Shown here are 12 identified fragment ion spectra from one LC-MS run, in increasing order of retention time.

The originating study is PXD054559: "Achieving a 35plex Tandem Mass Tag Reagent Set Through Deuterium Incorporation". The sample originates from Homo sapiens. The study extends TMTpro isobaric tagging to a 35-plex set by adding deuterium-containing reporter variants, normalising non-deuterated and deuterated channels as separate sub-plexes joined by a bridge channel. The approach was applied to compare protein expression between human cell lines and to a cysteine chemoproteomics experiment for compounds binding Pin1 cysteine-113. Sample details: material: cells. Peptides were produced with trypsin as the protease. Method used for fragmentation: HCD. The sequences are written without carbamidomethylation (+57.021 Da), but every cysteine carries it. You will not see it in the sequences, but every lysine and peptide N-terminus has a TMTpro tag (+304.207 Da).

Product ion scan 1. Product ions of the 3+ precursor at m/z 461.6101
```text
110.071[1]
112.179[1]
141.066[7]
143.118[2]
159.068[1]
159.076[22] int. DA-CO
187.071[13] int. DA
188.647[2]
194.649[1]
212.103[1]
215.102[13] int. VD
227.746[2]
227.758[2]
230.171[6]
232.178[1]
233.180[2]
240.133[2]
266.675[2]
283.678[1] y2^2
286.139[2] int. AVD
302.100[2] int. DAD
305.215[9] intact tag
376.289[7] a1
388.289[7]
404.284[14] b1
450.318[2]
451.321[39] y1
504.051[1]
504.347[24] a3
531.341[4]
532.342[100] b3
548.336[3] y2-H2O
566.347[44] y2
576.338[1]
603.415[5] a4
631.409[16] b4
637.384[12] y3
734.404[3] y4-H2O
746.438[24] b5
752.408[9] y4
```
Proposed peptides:
#1 VGAVDADK (99%)

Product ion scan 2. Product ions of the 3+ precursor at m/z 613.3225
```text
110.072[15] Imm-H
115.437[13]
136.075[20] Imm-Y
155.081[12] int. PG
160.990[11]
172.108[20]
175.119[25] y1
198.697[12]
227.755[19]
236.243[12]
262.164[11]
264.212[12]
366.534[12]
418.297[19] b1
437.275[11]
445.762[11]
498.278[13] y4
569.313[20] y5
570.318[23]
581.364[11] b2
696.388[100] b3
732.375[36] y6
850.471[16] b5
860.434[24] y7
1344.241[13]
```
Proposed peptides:
#1 LYDPGQQYASHVR (99%)

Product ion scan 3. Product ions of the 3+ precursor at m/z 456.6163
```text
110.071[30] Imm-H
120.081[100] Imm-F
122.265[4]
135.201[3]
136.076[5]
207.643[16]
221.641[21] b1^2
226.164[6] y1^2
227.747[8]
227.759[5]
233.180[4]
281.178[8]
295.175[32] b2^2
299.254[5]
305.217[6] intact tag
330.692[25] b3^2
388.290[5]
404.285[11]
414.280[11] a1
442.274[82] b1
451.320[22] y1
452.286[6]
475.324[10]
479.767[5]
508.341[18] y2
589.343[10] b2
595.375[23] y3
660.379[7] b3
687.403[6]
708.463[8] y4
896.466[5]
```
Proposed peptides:
#1 HFALSGK (99%)

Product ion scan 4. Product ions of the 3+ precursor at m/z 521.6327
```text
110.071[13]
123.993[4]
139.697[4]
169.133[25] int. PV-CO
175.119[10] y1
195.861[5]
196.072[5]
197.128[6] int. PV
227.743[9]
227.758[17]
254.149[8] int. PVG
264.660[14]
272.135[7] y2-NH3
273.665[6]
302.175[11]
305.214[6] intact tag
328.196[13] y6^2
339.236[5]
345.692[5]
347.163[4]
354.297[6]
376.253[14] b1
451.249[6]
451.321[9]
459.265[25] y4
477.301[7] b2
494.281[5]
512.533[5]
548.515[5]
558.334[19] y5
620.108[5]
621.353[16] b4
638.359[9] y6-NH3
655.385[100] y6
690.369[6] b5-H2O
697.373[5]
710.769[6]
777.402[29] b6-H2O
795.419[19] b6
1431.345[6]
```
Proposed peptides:
#1 ATSGSSLPVGINR (99%)

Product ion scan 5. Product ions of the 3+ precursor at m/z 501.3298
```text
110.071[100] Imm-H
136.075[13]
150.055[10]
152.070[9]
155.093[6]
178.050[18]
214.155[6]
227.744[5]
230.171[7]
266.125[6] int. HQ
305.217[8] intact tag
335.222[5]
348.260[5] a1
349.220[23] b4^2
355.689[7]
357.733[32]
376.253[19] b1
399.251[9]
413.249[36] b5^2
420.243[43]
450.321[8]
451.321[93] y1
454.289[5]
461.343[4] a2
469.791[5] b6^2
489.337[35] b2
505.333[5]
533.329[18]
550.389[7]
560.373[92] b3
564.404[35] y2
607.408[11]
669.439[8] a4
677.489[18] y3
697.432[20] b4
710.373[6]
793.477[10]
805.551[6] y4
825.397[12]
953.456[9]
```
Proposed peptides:
#1 AIAHQLIK (99%)

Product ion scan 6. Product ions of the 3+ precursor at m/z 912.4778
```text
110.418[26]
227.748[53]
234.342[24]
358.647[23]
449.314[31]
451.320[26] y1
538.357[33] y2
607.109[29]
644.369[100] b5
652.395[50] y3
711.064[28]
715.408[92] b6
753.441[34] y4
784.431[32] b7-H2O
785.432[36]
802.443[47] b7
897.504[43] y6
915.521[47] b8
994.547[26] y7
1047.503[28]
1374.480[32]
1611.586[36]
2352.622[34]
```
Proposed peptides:
#1 GGGPAASLQNDLNQGGPGSTNSK (90%)

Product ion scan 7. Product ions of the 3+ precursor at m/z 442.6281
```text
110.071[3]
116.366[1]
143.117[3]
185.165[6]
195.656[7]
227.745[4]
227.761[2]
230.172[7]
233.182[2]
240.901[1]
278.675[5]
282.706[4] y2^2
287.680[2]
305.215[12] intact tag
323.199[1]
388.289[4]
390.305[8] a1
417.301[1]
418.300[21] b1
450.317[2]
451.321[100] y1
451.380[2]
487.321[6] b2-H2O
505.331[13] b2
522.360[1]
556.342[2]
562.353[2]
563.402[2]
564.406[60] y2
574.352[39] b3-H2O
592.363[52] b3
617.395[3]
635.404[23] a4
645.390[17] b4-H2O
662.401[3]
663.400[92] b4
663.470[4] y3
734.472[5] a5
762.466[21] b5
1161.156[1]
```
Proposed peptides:
#1 ISSAVLK (99%)

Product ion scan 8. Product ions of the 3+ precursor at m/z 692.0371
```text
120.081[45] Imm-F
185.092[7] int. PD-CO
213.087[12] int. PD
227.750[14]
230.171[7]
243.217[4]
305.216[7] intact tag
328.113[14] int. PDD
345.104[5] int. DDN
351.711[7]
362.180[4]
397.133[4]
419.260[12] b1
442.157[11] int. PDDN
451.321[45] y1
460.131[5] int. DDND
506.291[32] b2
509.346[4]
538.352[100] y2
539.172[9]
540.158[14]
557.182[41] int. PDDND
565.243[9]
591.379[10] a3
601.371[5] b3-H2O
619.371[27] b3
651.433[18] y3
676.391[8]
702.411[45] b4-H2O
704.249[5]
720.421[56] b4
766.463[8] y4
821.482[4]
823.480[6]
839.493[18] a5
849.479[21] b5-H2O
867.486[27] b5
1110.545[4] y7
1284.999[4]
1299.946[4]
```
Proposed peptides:
#1 NSLTFPDDNDISK (99%)

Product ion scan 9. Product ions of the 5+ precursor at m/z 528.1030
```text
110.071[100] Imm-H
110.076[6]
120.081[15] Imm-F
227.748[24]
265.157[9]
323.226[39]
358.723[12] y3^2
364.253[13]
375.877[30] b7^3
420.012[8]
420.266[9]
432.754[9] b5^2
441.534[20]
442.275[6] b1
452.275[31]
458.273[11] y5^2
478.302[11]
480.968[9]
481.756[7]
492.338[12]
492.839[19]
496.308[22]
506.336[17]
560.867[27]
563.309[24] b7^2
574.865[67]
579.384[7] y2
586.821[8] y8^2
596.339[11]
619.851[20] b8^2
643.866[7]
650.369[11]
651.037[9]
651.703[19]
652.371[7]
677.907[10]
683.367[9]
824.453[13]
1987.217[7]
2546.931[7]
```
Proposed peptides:
#1 HLATHFNLLIGAEAQHQK (90%)

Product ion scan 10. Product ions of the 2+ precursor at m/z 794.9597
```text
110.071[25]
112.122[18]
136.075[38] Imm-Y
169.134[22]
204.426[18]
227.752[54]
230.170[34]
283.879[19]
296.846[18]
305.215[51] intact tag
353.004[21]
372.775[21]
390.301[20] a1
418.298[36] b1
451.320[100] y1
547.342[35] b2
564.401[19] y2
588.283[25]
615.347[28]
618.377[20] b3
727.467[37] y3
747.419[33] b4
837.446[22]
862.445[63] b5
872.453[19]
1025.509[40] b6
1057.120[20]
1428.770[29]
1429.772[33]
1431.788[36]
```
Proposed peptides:
#1 LEAEDYLK (99%)

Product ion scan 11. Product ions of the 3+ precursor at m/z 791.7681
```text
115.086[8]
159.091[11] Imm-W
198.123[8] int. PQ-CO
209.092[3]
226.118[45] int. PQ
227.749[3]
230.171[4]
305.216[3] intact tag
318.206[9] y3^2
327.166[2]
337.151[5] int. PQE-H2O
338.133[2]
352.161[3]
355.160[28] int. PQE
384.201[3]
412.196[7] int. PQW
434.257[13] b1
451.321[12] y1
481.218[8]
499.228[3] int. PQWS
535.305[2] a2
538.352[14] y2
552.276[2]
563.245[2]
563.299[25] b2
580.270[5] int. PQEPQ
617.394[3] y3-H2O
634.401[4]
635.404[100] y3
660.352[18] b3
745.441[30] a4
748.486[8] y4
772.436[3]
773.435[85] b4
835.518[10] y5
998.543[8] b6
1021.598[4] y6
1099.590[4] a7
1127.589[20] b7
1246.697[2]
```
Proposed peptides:
#1 EEPIPQEPQWSLPSK (99%)

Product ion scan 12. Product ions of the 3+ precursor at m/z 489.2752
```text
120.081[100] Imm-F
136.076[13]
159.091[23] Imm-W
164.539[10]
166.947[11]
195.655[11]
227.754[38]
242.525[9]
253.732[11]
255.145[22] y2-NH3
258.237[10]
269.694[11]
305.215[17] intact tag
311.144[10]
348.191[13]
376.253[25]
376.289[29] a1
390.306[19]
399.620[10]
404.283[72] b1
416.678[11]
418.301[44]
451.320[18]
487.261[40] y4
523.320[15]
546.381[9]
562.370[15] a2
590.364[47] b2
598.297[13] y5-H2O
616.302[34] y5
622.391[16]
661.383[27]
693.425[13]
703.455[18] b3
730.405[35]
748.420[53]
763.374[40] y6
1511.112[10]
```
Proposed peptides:
#1 VWLFETNPR (99%)